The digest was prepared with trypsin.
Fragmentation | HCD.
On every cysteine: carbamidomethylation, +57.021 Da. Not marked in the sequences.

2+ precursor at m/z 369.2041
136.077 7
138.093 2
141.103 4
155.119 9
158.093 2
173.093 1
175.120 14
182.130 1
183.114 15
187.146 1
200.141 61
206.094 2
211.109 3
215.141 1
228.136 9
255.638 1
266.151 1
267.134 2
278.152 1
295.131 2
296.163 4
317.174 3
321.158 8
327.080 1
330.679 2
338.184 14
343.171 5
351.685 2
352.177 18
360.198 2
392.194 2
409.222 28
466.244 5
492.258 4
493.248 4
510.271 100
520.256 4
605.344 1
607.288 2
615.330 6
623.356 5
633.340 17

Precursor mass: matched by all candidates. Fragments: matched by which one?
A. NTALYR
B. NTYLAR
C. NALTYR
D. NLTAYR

Answer: D (NLTAYR). Match counts for b and y ions: 3 for A, 2 for B, 3 for C and 7 for D.

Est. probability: 99%
Fragment ions: immonium Y = 136.077 | y1-NH3 = 158.093 | int TA = 173.093 | y1 = 175.120 | int LT-CO = 187.146 | a2 = 200.141 | b2-NH3 = 211.109 | int LT = 215.141 | b2 = 228.136 | y4 2+ = 255.638 | y2-NH3 = 321.158 | y2 = 338.184 | precursor-H2O 2+ = 360.198 | y3-NH3 = 392.194 | y3 = 409.222 | y4-H2O = 492.258 | y4-NH3 = 493.248 | y4 = 510.271 | y5-H2O = 605.344 | y5 = 623.356